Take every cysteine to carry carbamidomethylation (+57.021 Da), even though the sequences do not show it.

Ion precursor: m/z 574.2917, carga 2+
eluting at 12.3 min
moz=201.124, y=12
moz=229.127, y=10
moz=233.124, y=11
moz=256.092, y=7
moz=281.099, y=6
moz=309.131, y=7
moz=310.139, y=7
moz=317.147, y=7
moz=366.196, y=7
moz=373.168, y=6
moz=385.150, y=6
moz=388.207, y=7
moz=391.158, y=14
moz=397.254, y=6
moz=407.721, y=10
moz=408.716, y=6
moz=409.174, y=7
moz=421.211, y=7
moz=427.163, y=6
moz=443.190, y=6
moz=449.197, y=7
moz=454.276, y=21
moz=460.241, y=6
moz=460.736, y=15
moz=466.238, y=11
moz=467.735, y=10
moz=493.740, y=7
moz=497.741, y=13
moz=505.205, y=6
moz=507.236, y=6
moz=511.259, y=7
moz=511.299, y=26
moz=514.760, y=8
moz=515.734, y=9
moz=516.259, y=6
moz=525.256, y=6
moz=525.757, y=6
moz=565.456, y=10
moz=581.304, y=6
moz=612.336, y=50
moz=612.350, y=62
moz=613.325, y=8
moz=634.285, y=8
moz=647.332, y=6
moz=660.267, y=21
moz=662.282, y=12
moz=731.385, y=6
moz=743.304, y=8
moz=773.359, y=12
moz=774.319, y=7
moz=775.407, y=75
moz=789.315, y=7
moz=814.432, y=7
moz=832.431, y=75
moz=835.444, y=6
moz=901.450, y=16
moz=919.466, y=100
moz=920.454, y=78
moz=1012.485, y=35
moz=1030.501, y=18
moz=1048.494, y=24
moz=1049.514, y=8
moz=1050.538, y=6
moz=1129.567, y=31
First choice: VESGYTGGHLK
Match confidence: high, 99%
Next best: none in contention
Formula: C50H78N14O17
Calculated monoisotopic mass: 1146.5669 Da
Mass error: +1.7 ppm
Matched intensity: 47%
Backbone bonds with an ion: 8 of 10
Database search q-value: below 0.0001
From protein: Peptide methionine sulfoxide reductase MsrA 2 (msrA2, Q9A9E9)
Residues: 53-63
Taxon: Caulobacter vibrioides
Measured neutral mass: 1146.569 Da
Peaks accounted for:
919.466 → y(9)
775.407 → y(7)
832.431 → y(8)
612.350 → y(6)
511.299 → y(5)
1048.494 → y(10)
454.276 → y(4)
1030.501 → y(10)-H2O
901.450 → y(9)-H2O
201.124 → a(2)
407.721 → y(8)-H2O^2
388.207 → y(7)^2
814.432 → y(8)-H2O
409.174 → internal SGYT
397.254 → y(3)
373.168 → b(4)
460.241 → y(9)^2

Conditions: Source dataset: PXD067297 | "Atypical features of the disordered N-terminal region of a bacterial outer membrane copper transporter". Species: Caulobacter vibrioides NA1000. Caulobacter vibrioides strains with mutated or truncated PcoB (outer membrane copper transporter) and PcoA were compared by proteomics of periplasmic/outer membrane fractions. The study asks how the PcoB N-terminal domain affects PcoA and PcoB abundance and stability. Sample details: strain: NA1000; medium: PYE. The peptides come from proteins digested with trypsin. Tandem mass spectra were obtained on timsTOF Pro.